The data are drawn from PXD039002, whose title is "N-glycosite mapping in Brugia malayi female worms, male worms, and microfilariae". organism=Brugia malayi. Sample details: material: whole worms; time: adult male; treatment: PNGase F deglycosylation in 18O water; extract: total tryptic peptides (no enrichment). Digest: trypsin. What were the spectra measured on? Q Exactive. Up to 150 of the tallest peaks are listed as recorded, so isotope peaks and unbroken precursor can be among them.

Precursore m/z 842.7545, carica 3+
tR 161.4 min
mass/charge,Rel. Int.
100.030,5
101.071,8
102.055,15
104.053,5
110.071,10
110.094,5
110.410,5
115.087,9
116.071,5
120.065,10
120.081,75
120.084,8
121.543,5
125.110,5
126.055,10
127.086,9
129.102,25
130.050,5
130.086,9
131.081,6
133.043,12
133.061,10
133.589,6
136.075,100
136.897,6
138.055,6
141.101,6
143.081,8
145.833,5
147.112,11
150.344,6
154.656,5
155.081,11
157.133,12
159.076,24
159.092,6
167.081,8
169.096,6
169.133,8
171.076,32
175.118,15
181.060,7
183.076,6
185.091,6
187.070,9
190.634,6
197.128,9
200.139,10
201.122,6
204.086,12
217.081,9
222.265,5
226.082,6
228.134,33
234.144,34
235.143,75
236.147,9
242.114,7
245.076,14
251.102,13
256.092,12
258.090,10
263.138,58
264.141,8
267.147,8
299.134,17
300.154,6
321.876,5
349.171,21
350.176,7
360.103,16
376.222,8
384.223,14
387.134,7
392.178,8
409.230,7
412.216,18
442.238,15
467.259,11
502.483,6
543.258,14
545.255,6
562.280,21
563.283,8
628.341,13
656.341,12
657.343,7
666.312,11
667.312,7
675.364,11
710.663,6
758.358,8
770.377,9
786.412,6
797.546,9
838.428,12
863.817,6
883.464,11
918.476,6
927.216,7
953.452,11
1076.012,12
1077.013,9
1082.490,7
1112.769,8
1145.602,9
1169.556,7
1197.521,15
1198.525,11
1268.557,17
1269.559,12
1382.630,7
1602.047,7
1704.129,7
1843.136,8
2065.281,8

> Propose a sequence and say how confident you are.
#1 VYLPSGGLMLNIADEDYLNVDSK [confident, 99%]

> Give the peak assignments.
102.06: imm E
104.05: imm M
129.10: y1-H2O
130.09: y1-NH3
136.08: imm Y
147.11: y1
228.13: internal GGL
234.14: y2
235.14: a2
236.15: a2 isotope
242.11: internal PSG
263.14: b2
264.14: b2 isotope
299.13: internal PSGG
300.15: internal IAD
349.17: y3
350.18: y3 isotope
360.10: internal DED
376.22: b3
392.18: internal DYL
412.22: internal PSGGL
543.26: internal PSGGLM
545.26: y5-NH3
562.28: y5
563.28: y5 isotope
656.34: b7-H2O
657.34: b7-H2O isotope
675.36: y6
838.43: y7
918.48: b9
953.45: y8
1076.01: y20++
1082.49: y9
1145.60: b11
1197.52: y10
1198.53: y10 isotope
1268.56: y11
1269.56: y11 isotope

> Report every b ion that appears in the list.
b2, b3, b9 and b11.

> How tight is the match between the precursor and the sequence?
m/z (calc) = 842.7526; error = +2.3 ppm.

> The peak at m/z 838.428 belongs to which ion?
For m/z 838.428, the assignment is y7: the last 7 residues (YLNVDSK), charge 1+.